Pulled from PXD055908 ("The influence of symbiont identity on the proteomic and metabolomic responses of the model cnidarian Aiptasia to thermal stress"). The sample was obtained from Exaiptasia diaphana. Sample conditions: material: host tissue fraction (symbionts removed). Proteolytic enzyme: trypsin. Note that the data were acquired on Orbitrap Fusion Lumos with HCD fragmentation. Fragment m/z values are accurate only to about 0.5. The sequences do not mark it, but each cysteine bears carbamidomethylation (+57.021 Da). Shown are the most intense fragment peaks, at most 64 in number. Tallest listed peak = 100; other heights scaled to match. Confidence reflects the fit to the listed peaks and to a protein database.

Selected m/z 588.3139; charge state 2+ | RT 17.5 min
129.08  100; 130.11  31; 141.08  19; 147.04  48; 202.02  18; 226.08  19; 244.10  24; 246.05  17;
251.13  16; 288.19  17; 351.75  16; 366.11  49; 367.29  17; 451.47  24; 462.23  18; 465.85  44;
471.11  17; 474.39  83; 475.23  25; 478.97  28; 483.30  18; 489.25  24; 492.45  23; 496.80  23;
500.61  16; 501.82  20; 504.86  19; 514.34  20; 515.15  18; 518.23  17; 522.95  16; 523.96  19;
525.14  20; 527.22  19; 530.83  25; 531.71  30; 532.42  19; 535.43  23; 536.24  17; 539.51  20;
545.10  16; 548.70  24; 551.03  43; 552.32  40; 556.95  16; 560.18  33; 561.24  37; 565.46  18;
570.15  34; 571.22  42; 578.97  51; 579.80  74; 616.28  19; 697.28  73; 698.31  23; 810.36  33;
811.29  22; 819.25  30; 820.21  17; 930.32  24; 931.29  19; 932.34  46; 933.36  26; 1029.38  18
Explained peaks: 147.04 y1 +K, 246.05 y2 +V, 489.25 y4 +EN, 560.18 y5 +A, 697.28 y6 +H, 810.36 y7 +L, 474.39 y8 2+ +H, 531.71 y9 2+ +D, 366.11 b3 +LDH, 616.28 b5 +LH, 930.32 b8 +AEN, 465.85 b8 2+, 1029.38 b9 +V, 129.08 y1-H2O, 578.97 precursor-H2O 2+, 367.29 b3 M+1, 698.31 y6 M+1, 811.29 y7 M+1
Match: LDHLHAENVK, very high
Mods: none
Chemical formula: C51H82N16O16
Calculated monoisotopic mass: 1174.6095 Da
Intensity explained: 39%
Order not fixed by the main ion series: E7-N8